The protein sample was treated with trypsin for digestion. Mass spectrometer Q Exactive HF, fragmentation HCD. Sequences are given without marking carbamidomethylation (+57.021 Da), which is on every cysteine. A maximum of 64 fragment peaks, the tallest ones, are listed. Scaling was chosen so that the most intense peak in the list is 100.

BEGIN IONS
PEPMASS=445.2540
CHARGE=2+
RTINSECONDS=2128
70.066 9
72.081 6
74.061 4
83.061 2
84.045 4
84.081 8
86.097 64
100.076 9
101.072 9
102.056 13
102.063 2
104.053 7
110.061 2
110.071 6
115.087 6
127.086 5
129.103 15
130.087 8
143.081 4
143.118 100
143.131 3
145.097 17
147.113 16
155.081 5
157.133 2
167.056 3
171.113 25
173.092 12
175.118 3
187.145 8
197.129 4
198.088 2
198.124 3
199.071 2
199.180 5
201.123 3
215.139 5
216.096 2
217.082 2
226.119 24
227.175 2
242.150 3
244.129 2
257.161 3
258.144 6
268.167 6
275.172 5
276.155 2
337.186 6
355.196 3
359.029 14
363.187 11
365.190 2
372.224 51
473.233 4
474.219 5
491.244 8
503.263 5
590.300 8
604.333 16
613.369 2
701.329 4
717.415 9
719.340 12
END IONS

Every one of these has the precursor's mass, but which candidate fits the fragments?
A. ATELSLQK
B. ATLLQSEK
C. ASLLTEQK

It's B: ATLLQSEK. Per candidate, the matched b and y ions number 4 for A, 7 for B and 2 for C.

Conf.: very strong
Explained peaks: L/I immonium at 86.097, a(2) at 145.097, y(5) at 604.333, y(1) at 147.113, y(1)-H2O at 129.103, E immonium at 102.056, b(2) at 173.092, y(3) at 363.187, y(6) at 717.415, Q immonium at 101.072, y(1)-NH3 at 130.087, K-NH3 immonium at 84.081, y(4) at 491.244, y(2)-H2O at 258.144, b(3)-H2O at 268.167, b(2)-H2O at 155.081, y(4)-NH3 at 474.219, E-H2O immonium at 84.045, y(4)-H2O at 473.233, T immonium at 74.061, y(2) at 276.155